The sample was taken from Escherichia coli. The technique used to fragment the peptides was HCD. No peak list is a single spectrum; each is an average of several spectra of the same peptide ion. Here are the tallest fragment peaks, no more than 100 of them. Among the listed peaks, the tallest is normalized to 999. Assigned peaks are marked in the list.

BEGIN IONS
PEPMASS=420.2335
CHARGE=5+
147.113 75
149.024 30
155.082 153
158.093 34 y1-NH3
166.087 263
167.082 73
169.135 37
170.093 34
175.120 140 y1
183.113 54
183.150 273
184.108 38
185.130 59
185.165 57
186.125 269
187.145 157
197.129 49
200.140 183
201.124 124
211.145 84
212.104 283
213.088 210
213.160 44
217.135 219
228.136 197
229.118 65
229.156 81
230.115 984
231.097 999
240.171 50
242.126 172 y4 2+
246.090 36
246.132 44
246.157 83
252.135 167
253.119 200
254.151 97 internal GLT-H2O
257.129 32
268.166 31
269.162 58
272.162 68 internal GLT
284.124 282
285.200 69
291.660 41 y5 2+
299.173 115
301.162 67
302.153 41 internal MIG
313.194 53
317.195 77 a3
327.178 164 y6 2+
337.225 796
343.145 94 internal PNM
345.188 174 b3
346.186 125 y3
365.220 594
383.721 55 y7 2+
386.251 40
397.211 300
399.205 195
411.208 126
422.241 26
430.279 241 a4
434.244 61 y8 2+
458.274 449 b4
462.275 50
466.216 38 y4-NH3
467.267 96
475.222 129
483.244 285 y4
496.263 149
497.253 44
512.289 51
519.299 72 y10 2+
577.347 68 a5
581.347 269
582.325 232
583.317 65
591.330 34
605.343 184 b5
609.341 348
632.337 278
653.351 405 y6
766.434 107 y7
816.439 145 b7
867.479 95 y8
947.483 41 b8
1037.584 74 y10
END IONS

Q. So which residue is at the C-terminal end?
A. That is arginine (R).

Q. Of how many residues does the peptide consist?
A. Residues: 19.

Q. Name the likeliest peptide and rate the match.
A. RSTIFPNMIGLTIAVHNGR
Match probability: 99%
Lower-ranked matches: none

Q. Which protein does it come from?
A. Small ribosomal subunit protein uS19 (rpsS, P0A7U3), residues 37 to 55.

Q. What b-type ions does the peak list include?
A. b3, b4, b5, b7 and b8.

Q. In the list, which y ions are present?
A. y1, y3, y4, y5, y6, y7, y8 and y10.

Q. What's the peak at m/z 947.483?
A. What appears at m/z 947.483 is b8, namely the first 8 residues (RSTIFPNM), charge 1+.